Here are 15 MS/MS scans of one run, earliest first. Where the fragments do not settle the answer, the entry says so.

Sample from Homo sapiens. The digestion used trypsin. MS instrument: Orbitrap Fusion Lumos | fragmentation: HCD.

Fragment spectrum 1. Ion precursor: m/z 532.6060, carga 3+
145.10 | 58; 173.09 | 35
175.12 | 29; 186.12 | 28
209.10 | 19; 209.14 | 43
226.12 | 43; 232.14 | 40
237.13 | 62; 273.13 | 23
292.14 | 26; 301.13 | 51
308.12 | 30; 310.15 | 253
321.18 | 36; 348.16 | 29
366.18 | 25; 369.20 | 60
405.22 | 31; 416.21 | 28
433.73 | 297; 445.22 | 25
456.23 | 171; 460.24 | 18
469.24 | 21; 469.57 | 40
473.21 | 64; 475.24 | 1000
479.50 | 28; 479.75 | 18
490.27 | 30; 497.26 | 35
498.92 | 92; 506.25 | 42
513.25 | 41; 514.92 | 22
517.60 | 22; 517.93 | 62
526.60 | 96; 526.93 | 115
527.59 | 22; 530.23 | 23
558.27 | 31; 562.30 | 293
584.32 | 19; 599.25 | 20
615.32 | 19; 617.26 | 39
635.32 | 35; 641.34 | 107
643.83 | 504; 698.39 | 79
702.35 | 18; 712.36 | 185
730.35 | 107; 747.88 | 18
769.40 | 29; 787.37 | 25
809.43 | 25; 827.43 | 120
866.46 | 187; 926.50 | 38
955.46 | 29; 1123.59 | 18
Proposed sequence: TAHYGSLPQK(cam)SHGR
Chance of being right: 60%
Next best: TAHYGSLPQKSH(cam)GR [10%]; none of these [30%]
Same sequence; the site is what is uncertain.
Annotation (best match):
y1	175.12
y2	232.14
y3	369.20
y4	456.23
y5	641.34
y5^2	321.18
y6	769.40
y7	866.46
y7^2	433.73
y8^2	490.27
y10	1123.59
y10^2	562.30
y11^2	643.83
y12^2	712.36
y12^3	475.24
y13^2	747.88
y13^3	498.92
b2	173.09
b3	310.15
b4	473.21
b5	530.23
b6	617.26
b7	730.35
b9	955.46
y11-17^2	635.32
b3-18	292.14
b6-18	599.25
a2	145.10
a4	445.22
a7	702.35
prec-18^3	526.60
prec-17^3	526.93
int(AH)	209.10
int(PQ)	226.12
int(HY-28)	273.13
int(HY)	301.13
int(YGS)	308.12

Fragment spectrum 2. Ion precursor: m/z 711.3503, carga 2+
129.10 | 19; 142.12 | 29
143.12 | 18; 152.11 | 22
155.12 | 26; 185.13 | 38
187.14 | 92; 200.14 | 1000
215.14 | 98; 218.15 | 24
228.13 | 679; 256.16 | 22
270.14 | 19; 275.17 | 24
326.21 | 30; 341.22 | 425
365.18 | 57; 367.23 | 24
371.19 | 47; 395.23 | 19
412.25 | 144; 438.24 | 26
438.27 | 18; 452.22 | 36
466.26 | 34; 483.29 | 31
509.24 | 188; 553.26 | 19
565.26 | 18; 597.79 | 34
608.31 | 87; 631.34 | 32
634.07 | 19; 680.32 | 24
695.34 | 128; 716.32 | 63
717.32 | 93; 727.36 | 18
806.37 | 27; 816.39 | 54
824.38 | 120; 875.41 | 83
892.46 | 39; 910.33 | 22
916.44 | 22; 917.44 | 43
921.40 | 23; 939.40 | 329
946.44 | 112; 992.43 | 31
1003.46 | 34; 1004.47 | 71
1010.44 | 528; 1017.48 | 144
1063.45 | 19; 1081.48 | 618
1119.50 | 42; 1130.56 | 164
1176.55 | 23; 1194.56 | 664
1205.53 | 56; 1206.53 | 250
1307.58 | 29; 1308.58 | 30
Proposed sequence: (cam)-GILAADESVGSM(ox)AK
Chance of being right: 60%
Next best: none of these [40%]
Annotation:
y2	218.15
y3	365.18
y4	452.22
y5	509.24
y6	608.31
y7	695.34
y8	824.38
y9	939.40
y10	1010.44
y11	1081.48
y12	1194.56
y12^2	597.79
b2	228.13
b3	341.22
b4	412.25
b5	483.29
b7	727.36
y1-18	129.10
y7-64	631.34
y8-18	806.37
y9-64	875.41
y9-18	921.40
y10-64	946.44
y10-18	992.43
y11-64	1017.48
y12-64	1130.56
y12-18	1176.55
a2	200.14
int(LA)	185.13
int(LAA)	256.16
int(LAAD)	371.19

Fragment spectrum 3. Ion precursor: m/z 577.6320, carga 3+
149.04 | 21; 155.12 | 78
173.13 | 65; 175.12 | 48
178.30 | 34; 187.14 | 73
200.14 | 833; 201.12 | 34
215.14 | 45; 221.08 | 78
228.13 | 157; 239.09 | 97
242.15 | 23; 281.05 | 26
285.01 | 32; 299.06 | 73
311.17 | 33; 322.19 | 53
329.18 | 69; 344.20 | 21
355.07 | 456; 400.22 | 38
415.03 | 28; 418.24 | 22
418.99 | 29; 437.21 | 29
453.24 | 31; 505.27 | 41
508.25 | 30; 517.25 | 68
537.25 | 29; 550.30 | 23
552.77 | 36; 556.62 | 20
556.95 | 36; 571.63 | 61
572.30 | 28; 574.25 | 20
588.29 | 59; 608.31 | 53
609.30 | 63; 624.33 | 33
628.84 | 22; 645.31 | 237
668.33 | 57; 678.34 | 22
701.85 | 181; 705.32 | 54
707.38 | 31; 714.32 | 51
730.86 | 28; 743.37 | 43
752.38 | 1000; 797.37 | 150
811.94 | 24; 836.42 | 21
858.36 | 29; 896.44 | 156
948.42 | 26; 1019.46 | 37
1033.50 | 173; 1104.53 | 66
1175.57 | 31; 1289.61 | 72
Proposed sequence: (cam)-GITINAAHVEYSTAAR
Chance of being right: 60%
Next best: none of these [40%]
Annotation:
y1	175.12
y4	418.24
y5	505.27
y6	668.33
y7	797.37
y8	896.44
y9	1033.50
y9^2	517.25
y10	1104.53
y10^2	552.77
y11	1175.57
y11^2	588.29
y12	1289.61
y12^2	645.31
y13^2	701.85
y14^2	752.38
b2	228.13
b3	329.18
b14^2	743.37
y9-18^2	508.25
b3-18	311.17
a2	200.14
prec-18^3	571.63
int(IT-28)	187.14
int(IT)	215.14
int(TINA)	400.22
int(AHVE)	437.21

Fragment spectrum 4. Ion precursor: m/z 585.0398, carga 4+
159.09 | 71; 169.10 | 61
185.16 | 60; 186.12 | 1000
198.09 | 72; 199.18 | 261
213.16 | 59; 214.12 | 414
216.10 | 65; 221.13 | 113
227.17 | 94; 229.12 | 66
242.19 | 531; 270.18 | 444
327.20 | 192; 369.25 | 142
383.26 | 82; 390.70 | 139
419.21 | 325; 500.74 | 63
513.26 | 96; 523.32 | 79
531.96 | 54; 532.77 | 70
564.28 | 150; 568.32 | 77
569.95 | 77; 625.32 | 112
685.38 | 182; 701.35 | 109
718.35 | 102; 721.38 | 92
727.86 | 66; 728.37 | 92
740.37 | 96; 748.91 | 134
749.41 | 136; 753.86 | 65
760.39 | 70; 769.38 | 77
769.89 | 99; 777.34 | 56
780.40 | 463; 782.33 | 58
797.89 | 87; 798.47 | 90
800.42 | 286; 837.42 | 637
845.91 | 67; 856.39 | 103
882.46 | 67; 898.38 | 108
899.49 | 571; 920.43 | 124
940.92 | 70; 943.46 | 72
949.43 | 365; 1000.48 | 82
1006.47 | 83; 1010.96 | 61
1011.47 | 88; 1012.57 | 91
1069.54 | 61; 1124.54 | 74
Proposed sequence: NVIIWGNHSSTQYPD(cam)VNHAK
Chance of being right: 25%
Next best: NVIIWGNHSSTQYPDVNH(cam)AK [10%]; none of these [65%]
Same sequence; the site is what is uncertain.
Annotation (best match):
y5	568.32
y6	740.37
y7	837.42
y7^2	419.21
y8	1000.48
y8^2	500.74
y15^2	856.39
y16^2	949.43
b2	214.12
b3	327.20
y16-17^2	940.92
b7-17	780.40
a2	186.12
W immonium	159.09

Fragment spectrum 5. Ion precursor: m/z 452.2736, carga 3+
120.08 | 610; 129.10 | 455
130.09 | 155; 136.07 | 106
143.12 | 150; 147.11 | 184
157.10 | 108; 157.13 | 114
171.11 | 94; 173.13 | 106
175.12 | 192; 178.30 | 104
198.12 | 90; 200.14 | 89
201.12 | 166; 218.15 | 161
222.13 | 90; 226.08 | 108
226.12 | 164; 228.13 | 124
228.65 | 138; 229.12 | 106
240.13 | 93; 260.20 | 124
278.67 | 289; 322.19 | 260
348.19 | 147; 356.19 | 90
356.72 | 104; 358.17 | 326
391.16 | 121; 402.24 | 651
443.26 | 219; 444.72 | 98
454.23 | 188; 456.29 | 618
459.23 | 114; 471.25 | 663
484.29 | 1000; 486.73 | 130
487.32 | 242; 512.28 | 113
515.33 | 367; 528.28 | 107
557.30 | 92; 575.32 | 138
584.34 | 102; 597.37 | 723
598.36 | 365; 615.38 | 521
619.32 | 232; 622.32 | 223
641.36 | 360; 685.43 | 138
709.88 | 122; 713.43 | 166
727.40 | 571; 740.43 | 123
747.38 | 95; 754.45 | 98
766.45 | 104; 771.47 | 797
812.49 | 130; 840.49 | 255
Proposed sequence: (cam)-GKDLIGVQNLLK
Chance of being right: 65%
Next best: GK(cam)DLIGVQNLLK [5%]; none of these [30%]
Same sequence; the site is what is uncertain.
Annotation (best match):
y1	147.11
y2	260.20
y4	487.32
y5	615.38
y7	771.47
b3	358.17
b4	471.25
b5	584.34
b6	641.36
b7	740.43
y1-18	129.10
y1-17	130.09
y7-17	754.45
b2-17	226.12
b4-17	454.23
a4	443.26
int(QNL)	356.19

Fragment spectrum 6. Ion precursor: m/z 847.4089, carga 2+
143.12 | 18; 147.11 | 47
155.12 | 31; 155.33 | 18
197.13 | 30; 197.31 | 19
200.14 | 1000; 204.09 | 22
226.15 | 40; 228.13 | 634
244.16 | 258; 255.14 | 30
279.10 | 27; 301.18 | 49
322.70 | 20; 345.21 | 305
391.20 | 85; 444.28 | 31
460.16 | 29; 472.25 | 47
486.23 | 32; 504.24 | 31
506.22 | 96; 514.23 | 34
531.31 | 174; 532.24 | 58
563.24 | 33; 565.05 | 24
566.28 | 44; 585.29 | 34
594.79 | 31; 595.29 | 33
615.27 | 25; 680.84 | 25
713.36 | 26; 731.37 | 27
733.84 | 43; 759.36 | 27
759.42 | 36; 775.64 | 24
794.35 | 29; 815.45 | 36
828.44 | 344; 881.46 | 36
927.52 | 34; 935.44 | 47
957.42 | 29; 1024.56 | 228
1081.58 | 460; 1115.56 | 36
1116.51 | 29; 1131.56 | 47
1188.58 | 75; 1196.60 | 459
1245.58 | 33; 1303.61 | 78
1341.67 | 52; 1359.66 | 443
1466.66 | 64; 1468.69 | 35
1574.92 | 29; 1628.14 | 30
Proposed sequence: unknown

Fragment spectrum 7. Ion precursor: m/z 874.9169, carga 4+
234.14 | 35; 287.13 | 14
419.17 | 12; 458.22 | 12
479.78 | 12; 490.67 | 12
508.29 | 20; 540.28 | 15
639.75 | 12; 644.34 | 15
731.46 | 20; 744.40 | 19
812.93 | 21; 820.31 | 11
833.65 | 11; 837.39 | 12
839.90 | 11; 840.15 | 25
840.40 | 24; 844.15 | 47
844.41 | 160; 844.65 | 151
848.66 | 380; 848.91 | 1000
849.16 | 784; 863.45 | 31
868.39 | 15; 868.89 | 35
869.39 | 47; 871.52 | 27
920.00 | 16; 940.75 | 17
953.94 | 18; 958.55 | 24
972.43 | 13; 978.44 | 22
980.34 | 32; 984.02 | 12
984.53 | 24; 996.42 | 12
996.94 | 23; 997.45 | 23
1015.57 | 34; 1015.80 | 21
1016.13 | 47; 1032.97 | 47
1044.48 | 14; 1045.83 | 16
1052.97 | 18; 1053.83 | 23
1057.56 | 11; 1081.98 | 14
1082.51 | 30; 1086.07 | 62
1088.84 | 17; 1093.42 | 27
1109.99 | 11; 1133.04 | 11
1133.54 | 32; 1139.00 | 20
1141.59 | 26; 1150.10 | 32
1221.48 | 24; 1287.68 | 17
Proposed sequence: no peptide assigned

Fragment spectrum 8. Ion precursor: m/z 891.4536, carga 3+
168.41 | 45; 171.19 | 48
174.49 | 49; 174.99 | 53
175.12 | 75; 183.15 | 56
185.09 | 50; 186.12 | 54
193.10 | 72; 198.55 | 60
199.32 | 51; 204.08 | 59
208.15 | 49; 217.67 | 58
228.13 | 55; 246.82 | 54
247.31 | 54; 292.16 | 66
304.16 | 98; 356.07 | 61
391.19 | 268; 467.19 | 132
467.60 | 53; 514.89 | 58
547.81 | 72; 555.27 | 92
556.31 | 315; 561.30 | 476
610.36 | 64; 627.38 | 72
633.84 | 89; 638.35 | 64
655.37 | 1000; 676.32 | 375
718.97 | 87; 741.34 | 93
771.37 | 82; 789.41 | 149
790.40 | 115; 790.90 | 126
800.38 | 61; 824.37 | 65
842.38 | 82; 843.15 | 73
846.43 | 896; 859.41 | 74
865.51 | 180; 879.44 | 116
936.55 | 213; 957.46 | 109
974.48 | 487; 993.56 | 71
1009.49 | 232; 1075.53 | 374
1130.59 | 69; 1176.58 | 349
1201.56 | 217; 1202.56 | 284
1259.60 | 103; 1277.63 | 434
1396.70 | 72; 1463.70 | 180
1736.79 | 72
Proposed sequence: (cam)-VDKGVVPLAGTDGETTTQGLDGLSER
Chance of being right: 70%
Next best: none of these [30%]
Annotation:
y1	175.12
y2	304.16
y3	391.19
y5	561.30
y6	676.32
y7	789.41
y8	846.43
y9	974.48
y10	1075.53
y11	1176.58
y12	1277.63
y14	1463.70
y17	1736.79
y20^2	1009.49
b5	556.31
b6	655.37
b8	865.51
b9	936.55
b10	993.56
b11^2	547.81
b13^2	633.84
y9-17	957.46
b6-17	638.35
b16-18^2	790.40
a6	627.38
int(KG)	186.12
int(PLAGTD)	555.27
b16-18^2 isotope	790.90

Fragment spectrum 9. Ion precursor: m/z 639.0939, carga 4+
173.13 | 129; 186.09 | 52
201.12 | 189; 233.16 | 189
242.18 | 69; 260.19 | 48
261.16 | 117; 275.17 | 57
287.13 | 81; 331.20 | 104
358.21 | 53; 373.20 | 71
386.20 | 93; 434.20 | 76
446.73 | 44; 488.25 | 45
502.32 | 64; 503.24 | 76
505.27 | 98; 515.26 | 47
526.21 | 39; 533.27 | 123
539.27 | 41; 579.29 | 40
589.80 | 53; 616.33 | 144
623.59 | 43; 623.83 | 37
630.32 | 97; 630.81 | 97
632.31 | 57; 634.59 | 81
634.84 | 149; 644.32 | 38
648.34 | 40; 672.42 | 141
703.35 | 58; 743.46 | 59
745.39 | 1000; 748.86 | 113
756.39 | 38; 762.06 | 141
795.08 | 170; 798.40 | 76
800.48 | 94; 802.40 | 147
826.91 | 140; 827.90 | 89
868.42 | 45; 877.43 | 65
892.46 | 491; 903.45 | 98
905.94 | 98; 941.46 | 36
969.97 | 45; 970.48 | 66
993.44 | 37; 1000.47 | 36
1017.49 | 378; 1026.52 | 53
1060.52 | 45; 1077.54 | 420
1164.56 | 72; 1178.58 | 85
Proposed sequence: not identified

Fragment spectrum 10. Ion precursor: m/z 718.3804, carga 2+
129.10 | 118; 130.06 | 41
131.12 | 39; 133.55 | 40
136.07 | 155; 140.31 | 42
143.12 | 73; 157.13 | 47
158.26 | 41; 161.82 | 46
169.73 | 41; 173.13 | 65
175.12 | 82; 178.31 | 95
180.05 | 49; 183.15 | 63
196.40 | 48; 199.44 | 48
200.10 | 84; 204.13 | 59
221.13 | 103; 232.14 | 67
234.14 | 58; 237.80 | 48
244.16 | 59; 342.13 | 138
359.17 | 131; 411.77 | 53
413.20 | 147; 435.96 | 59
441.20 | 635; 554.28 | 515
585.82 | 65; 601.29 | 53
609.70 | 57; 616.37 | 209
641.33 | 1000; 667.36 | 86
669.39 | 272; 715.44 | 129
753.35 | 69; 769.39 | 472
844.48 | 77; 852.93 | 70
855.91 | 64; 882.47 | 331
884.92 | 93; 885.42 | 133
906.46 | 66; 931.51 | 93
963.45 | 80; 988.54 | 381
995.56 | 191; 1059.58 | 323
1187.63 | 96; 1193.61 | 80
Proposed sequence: Q(-nh3)TEVLLQPNPSAR
Chance of being right: 70%
Next best: none of these [30%]
Annotation:
y1	175.12
y6	641.33
y7	769.39
y8	882.47
y9	995.56
b3	342.13
b4	441.20
b5	554.28
b6	667.36
a4	413.20

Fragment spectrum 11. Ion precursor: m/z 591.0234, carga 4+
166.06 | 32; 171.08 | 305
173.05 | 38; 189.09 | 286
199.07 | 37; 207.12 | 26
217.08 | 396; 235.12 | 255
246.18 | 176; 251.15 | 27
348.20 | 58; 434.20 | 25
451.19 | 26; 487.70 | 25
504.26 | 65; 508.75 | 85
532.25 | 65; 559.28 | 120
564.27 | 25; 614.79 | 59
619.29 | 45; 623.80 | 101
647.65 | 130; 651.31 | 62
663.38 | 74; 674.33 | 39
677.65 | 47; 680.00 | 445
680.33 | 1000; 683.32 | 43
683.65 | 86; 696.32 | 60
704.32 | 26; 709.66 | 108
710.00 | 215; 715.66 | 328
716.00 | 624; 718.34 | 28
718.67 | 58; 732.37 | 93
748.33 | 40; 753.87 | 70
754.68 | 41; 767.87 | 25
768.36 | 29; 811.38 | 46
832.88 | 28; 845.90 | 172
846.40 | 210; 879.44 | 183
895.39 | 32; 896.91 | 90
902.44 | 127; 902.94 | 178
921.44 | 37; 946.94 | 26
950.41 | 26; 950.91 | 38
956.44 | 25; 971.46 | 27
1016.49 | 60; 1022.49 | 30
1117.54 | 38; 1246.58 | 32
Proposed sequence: no peptide assigned

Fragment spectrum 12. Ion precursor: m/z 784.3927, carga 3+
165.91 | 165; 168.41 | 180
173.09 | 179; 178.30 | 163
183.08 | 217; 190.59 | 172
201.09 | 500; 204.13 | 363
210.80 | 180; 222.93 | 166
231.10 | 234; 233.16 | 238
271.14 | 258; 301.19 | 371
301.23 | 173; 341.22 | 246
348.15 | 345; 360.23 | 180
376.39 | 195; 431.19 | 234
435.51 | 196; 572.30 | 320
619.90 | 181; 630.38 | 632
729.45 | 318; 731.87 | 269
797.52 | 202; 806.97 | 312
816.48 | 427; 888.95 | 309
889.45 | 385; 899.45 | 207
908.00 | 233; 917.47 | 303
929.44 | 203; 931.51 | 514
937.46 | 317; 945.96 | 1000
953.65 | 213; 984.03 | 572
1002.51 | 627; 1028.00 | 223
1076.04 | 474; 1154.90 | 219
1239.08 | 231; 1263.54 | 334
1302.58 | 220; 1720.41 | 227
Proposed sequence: EAFLNTEDKGDSLDSVEALIK(cam)
Chance of being right: 35%
Next best: EAFLNTEDKGDSLDSVE(cam)ALIK [5%]; none of these [60%]
Same sequence; the site is what is uncertain.
Annotation (best match):
y1	204.13
y5	630.38
y6	729.45
y7	816.48
y8	931.51
y16^2	888.95
y17^2	945.96
y18^2	1002.51
y19^2	1076.04
b2	201.09
b3	348.15
y17-17^2	937.46
b2-18	183.08
a2	173.09
int(TE)	231.10
y16^2 isotope	889.45

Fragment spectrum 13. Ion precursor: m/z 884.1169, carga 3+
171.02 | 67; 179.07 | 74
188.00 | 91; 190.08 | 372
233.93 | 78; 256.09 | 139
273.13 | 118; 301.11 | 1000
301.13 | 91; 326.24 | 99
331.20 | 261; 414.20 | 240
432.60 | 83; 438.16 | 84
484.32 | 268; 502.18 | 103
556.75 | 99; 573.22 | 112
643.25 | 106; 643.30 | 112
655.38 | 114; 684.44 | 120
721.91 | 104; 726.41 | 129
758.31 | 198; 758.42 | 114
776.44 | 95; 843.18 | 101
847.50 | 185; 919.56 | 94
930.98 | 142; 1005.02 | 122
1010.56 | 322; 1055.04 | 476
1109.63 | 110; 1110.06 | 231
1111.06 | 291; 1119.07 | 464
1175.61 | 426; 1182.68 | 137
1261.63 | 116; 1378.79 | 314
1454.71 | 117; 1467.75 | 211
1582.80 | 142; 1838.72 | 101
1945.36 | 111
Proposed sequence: (cam)-DQLQTFSEEHPVLLTEAPLNPSK
Chance of being right: 60%
Next best: D(cam)QLQTFSEEHPVLLTEAPLNPSK [10%]; none of these [30%]
Same sequence; the site is what is uncertain.
Annotation (best match):
y3	331.20
y6	655.38
y7	726.41
y11	1182.68
y13	1378.79
y14^2	758.42
y17^2	930.98
y19^2	1055.04
y20^2	1119.07
y21^2	1175.61
b2	301.11
b3	414.20
b5	643.30
y20-18^2	1110.06
int(VLL)	326.24

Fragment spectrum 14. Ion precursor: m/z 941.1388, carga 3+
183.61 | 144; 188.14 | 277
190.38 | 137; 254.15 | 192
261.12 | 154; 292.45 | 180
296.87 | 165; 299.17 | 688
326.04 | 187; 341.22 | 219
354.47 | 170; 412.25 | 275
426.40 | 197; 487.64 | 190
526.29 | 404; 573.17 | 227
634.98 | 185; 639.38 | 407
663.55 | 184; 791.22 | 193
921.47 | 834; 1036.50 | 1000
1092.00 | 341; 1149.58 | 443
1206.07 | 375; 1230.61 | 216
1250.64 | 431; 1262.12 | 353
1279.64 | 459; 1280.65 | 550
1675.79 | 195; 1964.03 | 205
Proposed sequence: (cam)-LQLNIVEM(ox)KDENATLDGGDVLFTGR
Chance of being right: 40%
Next best: none of these [60%]
Annotation:
y9	921.47
y10	1036.50
y11	1149.58
y20^2	1092.00
y23^2	1262.12
b2	299.17
b3	412.25
b4	526.29
b5	639.38
int(LNI)	341.22

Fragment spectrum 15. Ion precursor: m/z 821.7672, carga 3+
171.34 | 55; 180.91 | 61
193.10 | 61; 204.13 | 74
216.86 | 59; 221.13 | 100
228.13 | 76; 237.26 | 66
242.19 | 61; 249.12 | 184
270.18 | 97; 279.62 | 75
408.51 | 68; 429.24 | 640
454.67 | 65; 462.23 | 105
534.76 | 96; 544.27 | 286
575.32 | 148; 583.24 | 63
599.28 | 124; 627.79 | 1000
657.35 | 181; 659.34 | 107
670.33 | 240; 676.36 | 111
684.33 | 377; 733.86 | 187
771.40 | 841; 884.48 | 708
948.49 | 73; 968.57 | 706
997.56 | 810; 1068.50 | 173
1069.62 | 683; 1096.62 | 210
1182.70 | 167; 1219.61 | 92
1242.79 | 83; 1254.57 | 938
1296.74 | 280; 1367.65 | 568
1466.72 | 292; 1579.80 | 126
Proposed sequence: YALNH(cam)PDTVEGLVLINIDPNAK
Chance of being right: 50%
Next best: YALNHPD(cam)TVEGLVLINIDPNAK [15%]; none of these [35%]
Same sequence; the site is what is uncertain.
Annotation (best match):
y4	429.24
y5	544.27
y6	657.35
y7	771.40
y8	884.48
y9	997.56
y10	1096.62
b4	462.23
b9	1068.50
b9^2	534.76
b10^2	599.28
b11	1254.57
b11^2	627.79
b12	1367.65
b12^2	684.33
b13	1466.72
b13^2	733.86
b14	1579.80
int(LN)	228.13
int(GLV)	270.18